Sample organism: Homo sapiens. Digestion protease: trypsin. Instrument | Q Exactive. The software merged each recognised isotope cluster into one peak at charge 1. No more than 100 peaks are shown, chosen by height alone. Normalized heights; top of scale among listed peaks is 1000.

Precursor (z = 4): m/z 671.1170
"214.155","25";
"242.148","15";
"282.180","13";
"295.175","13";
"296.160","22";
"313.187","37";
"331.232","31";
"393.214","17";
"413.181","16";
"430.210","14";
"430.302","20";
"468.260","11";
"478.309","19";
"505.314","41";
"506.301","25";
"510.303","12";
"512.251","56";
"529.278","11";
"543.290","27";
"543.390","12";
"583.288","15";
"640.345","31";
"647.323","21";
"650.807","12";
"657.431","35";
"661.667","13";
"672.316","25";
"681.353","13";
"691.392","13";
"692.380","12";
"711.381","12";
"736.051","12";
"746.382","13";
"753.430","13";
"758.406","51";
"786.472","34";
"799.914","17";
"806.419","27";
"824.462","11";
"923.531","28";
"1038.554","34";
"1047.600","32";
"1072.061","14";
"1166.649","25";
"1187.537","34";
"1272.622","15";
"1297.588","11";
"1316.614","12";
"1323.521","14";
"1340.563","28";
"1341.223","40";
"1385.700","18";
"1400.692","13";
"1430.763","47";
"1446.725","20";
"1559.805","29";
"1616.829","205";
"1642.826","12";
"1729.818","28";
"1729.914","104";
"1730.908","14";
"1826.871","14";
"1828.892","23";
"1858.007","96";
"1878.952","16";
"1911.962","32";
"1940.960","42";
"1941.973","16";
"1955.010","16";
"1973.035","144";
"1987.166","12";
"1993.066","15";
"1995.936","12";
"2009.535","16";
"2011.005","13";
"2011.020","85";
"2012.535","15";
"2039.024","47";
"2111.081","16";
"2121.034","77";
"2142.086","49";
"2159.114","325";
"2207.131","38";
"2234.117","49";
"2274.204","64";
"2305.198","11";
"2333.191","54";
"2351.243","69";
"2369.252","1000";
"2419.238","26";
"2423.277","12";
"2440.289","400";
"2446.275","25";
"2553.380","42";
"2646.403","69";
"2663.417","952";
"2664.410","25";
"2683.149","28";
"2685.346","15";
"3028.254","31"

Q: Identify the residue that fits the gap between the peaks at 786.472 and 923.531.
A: Gap 137.059: histidine (H), residue mass 137.059.

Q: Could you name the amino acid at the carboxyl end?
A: Lysine, written K.

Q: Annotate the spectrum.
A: a2 = 214.155, b2 = 242.148, int LAP = 282.180, b3-H2O = 295.175, b3-NH3 = 296.160, b3 = 313.187, y3 = 331.232, b4-NH3 = 393.214, int WDK = 430.210, y4 = 430.302, int APIW = 468.260, b5-H2O = 505.314, b5-NH3 = 506.301, int PIWD = 512.251, int IWDK = 543.290, y5 = 543.390, int PIWDK = 640.345, y6 = 657.431, b6-H2O = 691.392, b6-NH3 = 692.380, int PIWDKL = 753.430, y7 = 786.472, y14-H2O^2+ = 799.914, b7-H2O = 806.419, y8 = 923.531, y9 = 1038.554, b9-H2O = 1047.600, y10 = 1166.649, precursor^2+ = 1341.223, y12 = 1430.763, y13 = 1559.805, y14 = 1616.829, y15 = 1729.914, y15 isotope = 1730.908, y16 = 1858.007, b16-NH3 = 1878.952, y17-H2O = 1955.010, y17 = 1973.035, b18-H2O = 2121.034, y18-NH3 = 2142.086, y18 = 2159.114, b19-H2O = 2234.117, b20-H2O = 2333.191, y20 = 2369.252, y21-NH3 = 2423.277, y21 = 2440.289, b21-H2O = 2446.275, y22 = 2553.380

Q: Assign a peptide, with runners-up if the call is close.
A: QLAPIWDKLGETYKDHENIVIAK - confident, 99%

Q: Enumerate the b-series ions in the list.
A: b2 and b3.

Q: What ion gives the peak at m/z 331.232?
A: At m/z 331.232: y3, corresponding to the last 3 residues (IAK), charge 1+.